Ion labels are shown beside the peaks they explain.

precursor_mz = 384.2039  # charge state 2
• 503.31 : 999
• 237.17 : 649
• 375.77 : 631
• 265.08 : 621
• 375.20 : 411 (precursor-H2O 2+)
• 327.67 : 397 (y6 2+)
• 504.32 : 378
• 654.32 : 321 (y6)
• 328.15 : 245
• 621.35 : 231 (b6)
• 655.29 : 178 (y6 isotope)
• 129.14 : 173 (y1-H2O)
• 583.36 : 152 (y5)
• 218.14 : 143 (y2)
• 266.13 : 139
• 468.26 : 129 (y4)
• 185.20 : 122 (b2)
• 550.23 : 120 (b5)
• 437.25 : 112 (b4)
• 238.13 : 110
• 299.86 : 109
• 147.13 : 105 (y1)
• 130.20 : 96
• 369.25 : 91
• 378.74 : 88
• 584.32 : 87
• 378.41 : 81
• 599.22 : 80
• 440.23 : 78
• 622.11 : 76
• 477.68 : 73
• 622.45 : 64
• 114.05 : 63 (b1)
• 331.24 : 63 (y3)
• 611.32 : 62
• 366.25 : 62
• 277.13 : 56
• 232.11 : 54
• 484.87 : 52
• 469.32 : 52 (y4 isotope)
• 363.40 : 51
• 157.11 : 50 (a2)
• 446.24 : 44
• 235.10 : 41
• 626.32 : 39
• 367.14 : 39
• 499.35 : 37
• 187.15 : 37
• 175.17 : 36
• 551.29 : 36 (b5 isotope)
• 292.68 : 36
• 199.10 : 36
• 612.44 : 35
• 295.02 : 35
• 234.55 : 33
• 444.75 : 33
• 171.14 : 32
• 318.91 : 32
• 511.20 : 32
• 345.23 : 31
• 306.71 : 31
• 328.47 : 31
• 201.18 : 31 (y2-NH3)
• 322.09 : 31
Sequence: (ac)-AADHIAK (prob. 99%)
Formula: C33H54N10O11; Bonds covered: 6 of 6; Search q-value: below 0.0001; Measured neutral mass: 766.393 Da

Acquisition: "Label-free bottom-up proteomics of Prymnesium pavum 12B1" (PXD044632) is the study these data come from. This one is from Prymnesium parvum. Recorded for this sample: strain: 12B1; material: lyophilized cell pellet; extract: tryptic peptides (urea/SDS lysate). Proteins were cut into peptides with trypsin. Instrument: Orbitrap Fusion, CID. Fragment m/z values are accurate only to about 0.5.